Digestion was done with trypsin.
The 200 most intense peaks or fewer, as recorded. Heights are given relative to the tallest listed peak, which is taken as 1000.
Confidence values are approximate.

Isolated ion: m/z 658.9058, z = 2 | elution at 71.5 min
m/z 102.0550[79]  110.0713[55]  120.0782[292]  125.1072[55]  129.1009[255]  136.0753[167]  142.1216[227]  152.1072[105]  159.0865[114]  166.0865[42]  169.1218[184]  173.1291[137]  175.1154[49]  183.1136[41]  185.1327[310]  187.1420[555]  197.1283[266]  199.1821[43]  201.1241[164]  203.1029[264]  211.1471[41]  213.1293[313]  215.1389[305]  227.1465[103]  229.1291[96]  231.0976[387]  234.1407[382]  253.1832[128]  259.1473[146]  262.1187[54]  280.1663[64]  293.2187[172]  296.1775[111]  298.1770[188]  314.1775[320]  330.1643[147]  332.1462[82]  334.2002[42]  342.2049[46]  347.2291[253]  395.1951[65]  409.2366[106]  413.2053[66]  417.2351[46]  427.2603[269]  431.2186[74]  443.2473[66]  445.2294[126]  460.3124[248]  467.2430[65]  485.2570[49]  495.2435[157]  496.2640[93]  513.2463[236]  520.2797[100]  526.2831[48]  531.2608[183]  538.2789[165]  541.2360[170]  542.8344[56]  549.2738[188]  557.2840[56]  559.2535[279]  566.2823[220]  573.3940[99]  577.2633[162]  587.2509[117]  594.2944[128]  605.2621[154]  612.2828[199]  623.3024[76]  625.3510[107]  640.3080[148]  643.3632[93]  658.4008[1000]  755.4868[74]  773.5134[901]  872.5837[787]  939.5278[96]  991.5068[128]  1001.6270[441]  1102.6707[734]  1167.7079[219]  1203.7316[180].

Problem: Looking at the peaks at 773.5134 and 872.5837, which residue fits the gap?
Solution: The gap equals 99.0703 and corresponds to valine (V), which has a residue mass of 99.0684.

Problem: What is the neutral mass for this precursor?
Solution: In daltons, 1315.797, from (m/z − 1.00728) × 2.

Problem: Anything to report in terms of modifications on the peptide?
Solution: No.

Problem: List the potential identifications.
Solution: LTTEVLSLLLSK [confident, 99%]

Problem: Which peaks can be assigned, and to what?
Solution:
mz,ion
773.5134,y7
872.5837,y8
1102.6707,y10
187.1420,a2
1001.6270,y9
215.1389,b2
197.1283,b2-H2O
129.1009,y1-H2O
347.2291,y3
460.3124,y4
298.1770,b3-H2O
1203.7316,y11
330.1643,internal-TEV
445.2294,b4
573.3940,y5
332.1462,internal-TTE
102.0550,imm. E
443.2473,internal-TEVL
542.8344,y10-H2O 2+
526.2831,b5-H2O
417.2351,a4
342.2049,internal-EVL

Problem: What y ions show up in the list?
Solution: y3, y4, y5, y7, y8, y9, y10 and y11.